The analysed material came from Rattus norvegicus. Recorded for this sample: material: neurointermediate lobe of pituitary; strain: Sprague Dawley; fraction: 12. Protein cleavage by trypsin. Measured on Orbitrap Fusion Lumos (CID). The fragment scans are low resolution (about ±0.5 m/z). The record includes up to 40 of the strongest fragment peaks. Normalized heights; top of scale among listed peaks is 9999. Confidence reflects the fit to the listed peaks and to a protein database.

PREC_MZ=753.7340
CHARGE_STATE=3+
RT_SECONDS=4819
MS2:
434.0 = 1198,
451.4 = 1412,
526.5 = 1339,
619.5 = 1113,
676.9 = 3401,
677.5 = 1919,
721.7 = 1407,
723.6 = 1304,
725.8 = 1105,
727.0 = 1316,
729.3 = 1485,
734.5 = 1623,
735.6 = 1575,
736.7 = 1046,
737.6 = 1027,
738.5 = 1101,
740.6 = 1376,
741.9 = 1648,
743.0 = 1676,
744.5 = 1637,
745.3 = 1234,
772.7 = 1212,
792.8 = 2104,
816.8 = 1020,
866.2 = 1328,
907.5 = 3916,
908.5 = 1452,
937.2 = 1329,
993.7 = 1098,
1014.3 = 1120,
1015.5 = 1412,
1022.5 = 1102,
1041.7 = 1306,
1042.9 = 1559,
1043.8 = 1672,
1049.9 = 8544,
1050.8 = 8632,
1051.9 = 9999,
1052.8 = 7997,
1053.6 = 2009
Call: (tmtpro)-K(tmtpro)EGQWDC(cam)SIC(cam)LVR (almost certain, 99%)
Modified residues: a TMTpro tag on the N-terminus, a TMTpro tag on K1, carbamidomethylation on C7 and carbamidomethylation on C10; Error: +0.2 ppm; Bond coverage: 6 of 12; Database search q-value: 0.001; Protein: E3 SUMO-protein ligase RanBP2 (Ranbp2, A0A8I5YC36); Location: 1473-1485; Protein's organism: Rattus norvegicus
Fragment ions: {"434.0": "b2++", "526.5": "b4++", "619.5": "b5++", "676.9": "b6++", "907.5": "y7", "908.5": "y7 M+1", "937.2": "b10++", "993.7": "b11++", "1022.5": "y8", "1051.9": "b4", "1052.8": "b4 M+1"}